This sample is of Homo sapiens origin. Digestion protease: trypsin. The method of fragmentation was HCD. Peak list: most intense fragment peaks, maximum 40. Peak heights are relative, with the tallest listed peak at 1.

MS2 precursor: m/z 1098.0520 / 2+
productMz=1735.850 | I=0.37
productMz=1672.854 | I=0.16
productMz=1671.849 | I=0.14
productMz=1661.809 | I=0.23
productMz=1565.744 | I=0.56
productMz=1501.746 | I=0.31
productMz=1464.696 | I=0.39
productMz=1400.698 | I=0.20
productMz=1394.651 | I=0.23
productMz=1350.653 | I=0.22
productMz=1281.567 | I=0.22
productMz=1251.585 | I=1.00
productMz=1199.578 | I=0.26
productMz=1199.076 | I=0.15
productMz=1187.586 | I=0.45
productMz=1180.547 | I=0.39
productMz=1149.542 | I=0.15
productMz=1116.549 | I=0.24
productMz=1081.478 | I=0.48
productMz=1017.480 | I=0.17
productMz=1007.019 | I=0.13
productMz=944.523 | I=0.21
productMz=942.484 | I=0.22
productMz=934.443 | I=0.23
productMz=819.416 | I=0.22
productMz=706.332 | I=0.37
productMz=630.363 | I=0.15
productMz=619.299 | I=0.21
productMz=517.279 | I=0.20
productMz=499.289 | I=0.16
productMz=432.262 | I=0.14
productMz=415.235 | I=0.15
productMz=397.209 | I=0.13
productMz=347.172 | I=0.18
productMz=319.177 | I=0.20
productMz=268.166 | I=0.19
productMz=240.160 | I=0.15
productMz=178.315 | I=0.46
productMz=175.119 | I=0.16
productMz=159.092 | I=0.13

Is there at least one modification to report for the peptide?
Yes (oxidation on M13, deamidation on N14 and carbamidomethylation on C19).

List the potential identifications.
1. AGAFLGLTNVAVM[Oxidation]N[Deamidated]LSGNC[Carbamidomethyl]LR 99%

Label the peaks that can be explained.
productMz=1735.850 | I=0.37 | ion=y16
productMz=1672.854 | I=0.16 | ion=y16-CH4SO iso1
productMz=1671.849 | I=0.14 | ion=y16-CH4SO
productMz=1661.809 | I=0.23 | ion=y15-NH3
productMz=1565.744 | I=0.56 | ion=y14
productMz=1501.746 | I=0.31 | ion=y14-CH4SO
productMz=1464.696 | I=0.39 | ion=y13
productMz=1400.698 | I=0.20 | ion=y13-CH4SO
productMz=1394.651 | I=0.23 | ion=?
productMz=1350.653 | I=0.22 | ion=y12
productMz=1281.567 | I=0.22 | ion=?
productMz=1251.585 | I=1.00 | ion=y11
productMz=1199.578 | I=0.26 | ion=?
productMz=1199.076 | I=0.15 | ion=?
productMz=1187.586 | I=0.45 | ion=y11-CH4SO
productMz=1180.547 | I=0.39 | ion=y10
productMz=1149.542 | I=0.15 | ion=?
productMz=1116.549 | I=0.24 | ion=y10-CH4SO
productMz=1081.478 | I=0.48 | ion=y9
productMz=1017.480 | I=0.17 | ion=y9-CH4SO
productMz=1007.019 | I=0.13 | ion=?
productMz=944.523 | I=0.21 | ion=b10
productMz=942.484 | I=0.22 | ion=?
productMz=934.443 | I=0.23 | ion=y8
productMz=819.416 | I=0.22 | ion=y7
productMz=706.332 | I=0.37 | ion=y6
productMz=630.363 | I=0.15 | ion=b7
productMz=619.299 | I=0.21 | ion=y5
productMz=517.279 | I=0.20 | ion=b6
productMz=499.289 | I=0.16 | ion=?
productMz=432.262 | I=0.14 | ion=?
productMz=415.235 | I=0.15 | ion=?
productMz=397.209 | I=0.13 | ion=?
productMz=347.172 | I=0.18 | ion=b4
productMz=319.177 | I=0.20 | ion=a4
productMz=268.166 | I=0.19 | ion=?
productMz=240.160 | I=0.15 | ion=?
productMz=178.315 | I=0.46 | ion=?
productMz=175.119 | I=0.16 | ion=y1
productMz=159.092 | I=0.13 | ion=?

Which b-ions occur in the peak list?
b4, b6, b7 and b10.

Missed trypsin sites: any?
Count: 0.

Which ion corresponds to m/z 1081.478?
m/z 1081.478 is due to y9, that is, the last 9 residues (MNLSGNCLR), charge 1+.

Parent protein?
Insulin-like growth factor-binding protein complex acid labile subunit (IGFALS, P35858), residues 355 to 375.